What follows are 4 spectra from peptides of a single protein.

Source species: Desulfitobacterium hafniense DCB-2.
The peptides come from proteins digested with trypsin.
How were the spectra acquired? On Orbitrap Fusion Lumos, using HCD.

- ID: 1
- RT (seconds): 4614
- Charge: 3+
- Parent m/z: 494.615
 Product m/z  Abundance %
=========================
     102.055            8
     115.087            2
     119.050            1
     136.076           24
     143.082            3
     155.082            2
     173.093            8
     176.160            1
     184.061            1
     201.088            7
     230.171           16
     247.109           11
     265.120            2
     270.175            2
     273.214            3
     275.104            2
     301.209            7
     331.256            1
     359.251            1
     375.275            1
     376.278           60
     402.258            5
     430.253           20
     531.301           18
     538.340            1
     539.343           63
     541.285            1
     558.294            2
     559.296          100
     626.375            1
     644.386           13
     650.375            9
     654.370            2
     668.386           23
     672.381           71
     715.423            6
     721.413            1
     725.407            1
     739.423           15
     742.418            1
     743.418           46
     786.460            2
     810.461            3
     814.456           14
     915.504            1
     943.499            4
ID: [+229.1629]-AEELAAEYK[+229.1629], 99%
Ions assigned: 559.296 b3 | 672.381 b4 | 539.343 y2 | 376.278 y1 | 743.418 b5 | 136.076 imm Y | 668.386 y3 | 430.253 b2 | 531.301 a3 | 230.171 whole tag | 739.423 y4 | 814.456 b6 | 644.386 a4 | 650.375 y3-H2O | 102.055 imm E | 173.093 int. AE-CO | 201.088 int. AE | 301.209 b1 | 715.423 a5 | 402.258 a2 | 943.499 b7 | 810.461 y5 | 273.214 a1 | 143.082 int. AA | 270.175 y2++ | 115.087 int. AA-CO | 654.370 b4-H2O | 786.460 a6 | 721.413 y4-H2O | 541.285 b3-H2O | 725.407 b5-H2O | 359.251 y1-NH3 | 915.504 a7

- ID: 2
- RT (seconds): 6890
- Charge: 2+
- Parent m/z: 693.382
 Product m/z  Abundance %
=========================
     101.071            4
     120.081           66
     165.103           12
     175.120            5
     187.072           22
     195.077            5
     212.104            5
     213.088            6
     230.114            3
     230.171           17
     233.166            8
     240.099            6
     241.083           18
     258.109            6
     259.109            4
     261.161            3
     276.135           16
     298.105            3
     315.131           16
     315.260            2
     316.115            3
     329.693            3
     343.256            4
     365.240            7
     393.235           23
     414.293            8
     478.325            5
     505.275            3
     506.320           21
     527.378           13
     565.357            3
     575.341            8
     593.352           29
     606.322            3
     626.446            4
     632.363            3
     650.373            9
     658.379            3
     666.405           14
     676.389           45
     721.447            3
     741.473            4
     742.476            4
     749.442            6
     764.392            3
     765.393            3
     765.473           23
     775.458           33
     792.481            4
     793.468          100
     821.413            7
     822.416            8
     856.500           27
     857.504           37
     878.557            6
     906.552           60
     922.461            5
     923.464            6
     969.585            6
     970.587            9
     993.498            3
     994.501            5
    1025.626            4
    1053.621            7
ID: [+229.1629]-YLSTVLFQEG, 98%
Ions assigned: 793.468 b5 | 120.081 imm F | 906.552 b6 | 676.389 b4-H2O | 775.458 b5-H2O | 593.352 b3 | 393.235 b1 | 765.473 a5 | 187.072 y2-H2O | 506.320 b2 | 230.171 whole tag | 315.131 y3-H2O | 276.135 int. FQ | 233.166 int. LF-CO | 575.341 b3-H2O | 365.240 a1 | 1053.621 b7 | 258.109 int. QE | 878.557 a6 | 240.099 int. QE-H2O | 478.325 a2 | 101.071 imm Q | 1025.626 a7 | 230.114 int. QE-CO | 565.357 a3 | 261.161 int. LF | 316.115 y3-NH3

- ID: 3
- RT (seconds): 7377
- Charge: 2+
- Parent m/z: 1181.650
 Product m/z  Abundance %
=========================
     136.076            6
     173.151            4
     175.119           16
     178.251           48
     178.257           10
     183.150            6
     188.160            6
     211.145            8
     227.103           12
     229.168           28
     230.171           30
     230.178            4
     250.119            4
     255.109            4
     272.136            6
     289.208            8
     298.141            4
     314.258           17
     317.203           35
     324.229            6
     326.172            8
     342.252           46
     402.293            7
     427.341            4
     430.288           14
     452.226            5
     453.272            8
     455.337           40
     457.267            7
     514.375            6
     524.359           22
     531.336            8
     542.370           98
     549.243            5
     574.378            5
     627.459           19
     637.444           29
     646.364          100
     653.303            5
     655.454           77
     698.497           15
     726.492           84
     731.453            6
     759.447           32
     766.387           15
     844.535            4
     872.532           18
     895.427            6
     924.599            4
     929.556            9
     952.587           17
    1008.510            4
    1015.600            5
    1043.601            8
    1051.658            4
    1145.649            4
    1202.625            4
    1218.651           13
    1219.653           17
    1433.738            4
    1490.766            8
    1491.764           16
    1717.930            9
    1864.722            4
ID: [+229.1629]-SLTDLIGNTPLLELSNYNR, 99%
Ions assigned: 646.364 b4 | 317.203 b1 | 759.447 b5 | 230.171 whole tag | 872.532 b6 | 1219.653 y10 iso1 | 175.119 y1 | 766.387 y6 | 430.288 b2 | 1218.651 y10 | 929.556 b7 | 531.336 b3 | 289.208 a1 | 1490.766 y13 | 1043.601 b8 | 453.272 int. PLLE | 402.293 a2 | 895.427 y7 | 324.229 int. PLL | 272.136 y2-NH3 | 731.453 a5 | 136.076 imm Y | 549.243 y4-NH3 | 653.303 y5 | 452.226 y3 | 1015.600 a8 | 1008.510 y8 | 1433.738 y12 | 844.535 a6

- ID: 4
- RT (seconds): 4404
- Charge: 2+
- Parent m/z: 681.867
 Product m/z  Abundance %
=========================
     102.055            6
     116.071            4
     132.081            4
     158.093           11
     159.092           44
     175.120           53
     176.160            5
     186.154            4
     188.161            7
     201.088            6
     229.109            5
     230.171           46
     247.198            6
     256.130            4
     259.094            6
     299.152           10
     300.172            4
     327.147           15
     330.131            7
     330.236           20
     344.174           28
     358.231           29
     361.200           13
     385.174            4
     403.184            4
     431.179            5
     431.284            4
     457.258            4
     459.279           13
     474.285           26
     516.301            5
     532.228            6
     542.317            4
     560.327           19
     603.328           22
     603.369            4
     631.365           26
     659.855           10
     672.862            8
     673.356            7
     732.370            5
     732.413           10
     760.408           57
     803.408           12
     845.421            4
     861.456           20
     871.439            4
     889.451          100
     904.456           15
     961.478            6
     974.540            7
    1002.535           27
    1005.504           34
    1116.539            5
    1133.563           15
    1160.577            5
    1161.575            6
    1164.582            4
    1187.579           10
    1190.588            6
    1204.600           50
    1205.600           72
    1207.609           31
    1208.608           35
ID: [+229.1629]-QTTAEEIWR, 99%
Ions assigned: 889.451 b6 | 760.408 b5 | 175.120 y1 | 230.171 whole tag | 159.092 imm W | 1005.504 y8 | 358.231 b1 | 344.174 y2-NH3 | 1002.535 b7 | 631.365 b4 | 474.285 y3 | 603.328 y4 | 330.236 a1 | 861.456 a6 | 560.327 b3 | 904.456 y7 | 459.279 b2 | 361.200 y2 | 803.408 y6 | 158.093 y1-NH3 | 732.413 a5 | 672.862 parent-H2O++ | 974.540 a7 | 330.131 int. AEE | 673.356 parent-NH3++ | 259.094 int. EE | 201.088 int. AE | 102.055 imm E | 732.370 y5 | 431.179 int. TAEE | 542.317 b3-H2O | 431.284 a2 | 871.439 b6-H2O | 403.184 int. TTAE | 457.258 y3-NH3 | 603.369 a4 | 300.172 int. IW

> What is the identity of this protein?
cysteine synthase (Dhaf_1149, B8G0Z3).

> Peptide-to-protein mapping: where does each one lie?
SLTDLIGNTPLLELSNYNR (7-25), AEELAAEYK (132-140), QTTAEEIWR (159-167), YLSTVLFQEG (302-311).

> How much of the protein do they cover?
Of the 311 residues in the protein, the peptides cover 47, or 15%.